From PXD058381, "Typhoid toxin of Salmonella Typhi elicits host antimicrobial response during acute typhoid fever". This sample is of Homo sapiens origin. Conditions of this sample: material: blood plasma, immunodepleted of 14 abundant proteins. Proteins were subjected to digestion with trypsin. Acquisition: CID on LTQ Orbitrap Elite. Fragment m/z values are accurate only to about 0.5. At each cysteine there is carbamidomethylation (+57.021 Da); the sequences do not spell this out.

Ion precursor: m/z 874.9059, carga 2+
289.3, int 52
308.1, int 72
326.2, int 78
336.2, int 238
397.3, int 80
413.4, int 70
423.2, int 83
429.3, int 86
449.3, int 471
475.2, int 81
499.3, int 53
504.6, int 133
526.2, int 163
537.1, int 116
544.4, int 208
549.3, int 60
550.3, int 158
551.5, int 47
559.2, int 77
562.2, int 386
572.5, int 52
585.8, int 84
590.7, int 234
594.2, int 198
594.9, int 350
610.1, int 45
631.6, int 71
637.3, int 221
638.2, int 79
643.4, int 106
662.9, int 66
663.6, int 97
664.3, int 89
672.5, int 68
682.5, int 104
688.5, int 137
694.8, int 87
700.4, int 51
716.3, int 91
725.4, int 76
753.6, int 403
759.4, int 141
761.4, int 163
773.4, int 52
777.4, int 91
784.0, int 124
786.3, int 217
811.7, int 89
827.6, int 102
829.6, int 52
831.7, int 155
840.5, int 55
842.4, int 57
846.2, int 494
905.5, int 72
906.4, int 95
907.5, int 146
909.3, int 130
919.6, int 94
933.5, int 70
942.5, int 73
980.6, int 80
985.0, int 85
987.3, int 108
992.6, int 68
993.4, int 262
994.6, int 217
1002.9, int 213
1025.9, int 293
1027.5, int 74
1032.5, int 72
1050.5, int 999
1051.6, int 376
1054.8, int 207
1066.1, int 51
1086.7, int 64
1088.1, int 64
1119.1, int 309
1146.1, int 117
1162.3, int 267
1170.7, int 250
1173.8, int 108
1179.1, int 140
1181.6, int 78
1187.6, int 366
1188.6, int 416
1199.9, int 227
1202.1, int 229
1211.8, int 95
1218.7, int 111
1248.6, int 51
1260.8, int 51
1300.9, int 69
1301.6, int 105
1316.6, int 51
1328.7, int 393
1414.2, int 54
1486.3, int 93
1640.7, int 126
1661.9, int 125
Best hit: no peptide assigned
Neutral mass: 1747.797 Da